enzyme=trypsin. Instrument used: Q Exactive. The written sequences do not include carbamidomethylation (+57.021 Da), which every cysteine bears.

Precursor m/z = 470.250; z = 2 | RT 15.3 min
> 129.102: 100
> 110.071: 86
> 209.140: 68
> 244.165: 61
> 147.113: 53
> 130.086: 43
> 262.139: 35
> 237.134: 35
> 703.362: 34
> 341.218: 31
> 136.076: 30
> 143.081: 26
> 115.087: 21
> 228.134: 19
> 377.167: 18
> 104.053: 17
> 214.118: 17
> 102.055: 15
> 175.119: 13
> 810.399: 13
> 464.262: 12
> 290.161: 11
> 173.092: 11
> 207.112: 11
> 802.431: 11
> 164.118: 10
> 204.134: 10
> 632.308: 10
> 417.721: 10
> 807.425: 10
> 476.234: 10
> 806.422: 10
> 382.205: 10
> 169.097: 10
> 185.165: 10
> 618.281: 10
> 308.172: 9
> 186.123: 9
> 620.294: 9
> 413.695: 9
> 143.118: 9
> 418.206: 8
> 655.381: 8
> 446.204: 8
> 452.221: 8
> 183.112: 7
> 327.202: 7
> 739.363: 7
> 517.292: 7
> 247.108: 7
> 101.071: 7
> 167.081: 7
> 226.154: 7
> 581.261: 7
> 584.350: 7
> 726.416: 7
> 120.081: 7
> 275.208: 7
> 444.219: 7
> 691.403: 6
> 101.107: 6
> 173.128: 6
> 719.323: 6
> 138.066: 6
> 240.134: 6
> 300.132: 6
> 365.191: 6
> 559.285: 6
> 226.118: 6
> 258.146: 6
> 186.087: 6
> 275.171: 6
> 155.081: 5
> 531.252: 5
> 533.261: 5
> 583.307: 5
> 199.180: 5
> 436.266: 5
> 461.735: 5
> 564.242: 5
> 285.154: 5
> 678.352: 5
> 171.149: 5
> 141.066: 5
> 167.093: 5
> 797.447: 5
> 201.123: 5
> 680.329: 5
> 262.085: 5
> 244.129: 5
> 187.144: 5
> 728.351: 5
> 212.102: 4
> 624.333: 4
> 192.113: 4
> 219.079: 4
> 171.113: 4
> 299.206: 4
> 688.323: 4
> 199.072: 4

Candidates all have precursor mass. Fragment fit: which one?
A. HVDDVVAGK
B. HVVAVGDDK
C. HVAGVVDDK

Answer C: HVAGVVDDK.

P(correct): 99%
Marked peaks: Imm-K at 101.107, Imm-H at 110.071, y1-H2O+ at 129.102, y1-NH3+ at 130.086, y1+ at 147.113, a2+ at 209.140, int(VAG) at 228.134, b2+ at 237.134, y2-H2O+ at 244.129, y2+ at 262.139, b3-H2O+ at 290.161, b3+ at 308.172, int(VAGV) at 327.202, b4+ at 365.191, y3+ at 377.167, a5+ at 436.266, parent-NH3++ at 461.735, b5+ at 464.262, y4+ at 476.234, b7+ at 678.352, y7+ at 703.362, y8+ at 802.431
Further peaks fit a co-eluting peptide: KADTFTAGK/2 at m/z 469.75, with y2+ at 204.134, y3+ at 275.171, y6+ at 624.333, y7+ at 739.363, y8+ at 810.399